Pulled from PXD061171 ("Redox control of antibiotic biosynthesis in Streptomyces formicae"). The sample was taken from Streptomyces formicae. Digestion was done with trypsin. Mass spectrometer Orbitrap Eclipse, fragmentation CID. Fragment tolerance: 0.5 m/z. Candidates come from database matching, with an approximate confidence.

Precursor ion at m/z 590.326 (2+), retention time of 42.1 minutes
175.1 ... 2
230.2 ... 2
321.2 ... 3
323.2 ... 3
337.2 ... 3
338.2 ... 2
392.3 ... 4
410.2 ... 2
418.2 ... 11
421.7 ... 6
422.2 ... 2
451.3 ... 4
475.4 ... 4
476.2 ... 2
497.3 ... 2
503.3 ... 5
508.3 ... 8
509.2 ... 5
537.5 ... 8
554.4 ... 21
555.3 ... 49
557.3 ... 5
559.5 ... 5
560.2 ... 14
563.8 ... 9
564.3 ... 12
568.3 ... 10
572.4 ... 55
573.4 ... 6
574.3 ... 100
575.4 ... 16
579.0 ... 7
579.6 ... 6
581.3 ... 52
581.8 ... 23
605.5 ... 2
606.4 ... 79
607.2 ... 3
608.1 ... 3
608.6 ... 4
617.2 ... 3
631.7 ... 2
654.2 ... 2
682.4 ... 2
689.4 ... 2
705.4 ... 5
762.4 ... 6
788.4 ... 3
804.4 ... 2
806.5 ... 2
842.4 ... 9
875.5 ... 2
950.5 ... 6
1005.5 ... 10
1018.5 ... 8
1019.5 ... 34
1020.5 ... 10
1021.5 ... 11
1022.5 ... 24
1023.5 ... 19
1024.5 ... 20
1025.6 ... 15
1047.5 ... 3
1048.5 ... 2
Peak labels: 175.1 [y1+], 475.4 [y3+], 574.3 [y4+], 689.4 [y5+], 788.4 [y6+], 392.3 [b1+], 606.4 [b3+], 705.4 [b4+], 842.4 [b5+], 1005.5 [b6+], 321.2 [y2-NH3+], 557.3 [y4-NH3+], 581.3 [parent-H2O++], 575.4 [y4+ iso1], 607.2 [b3+ iso1]
Possible peptides:
1. [+304.2071]-SVDVHYR [secure, 99%]
Modified residues: a TMTpro tag on the N-terminus; Elemental formula: C46[13C]7H83N13[15N]2O15; Calculated mass: 1178.6369 Da; From protein: Polymerase nucleotidyl transferase domain-containing protein (KY5_1927c, A0A291Q626); Neutral mass: 1178.637 Da; Residues whose order the peaks leave open: none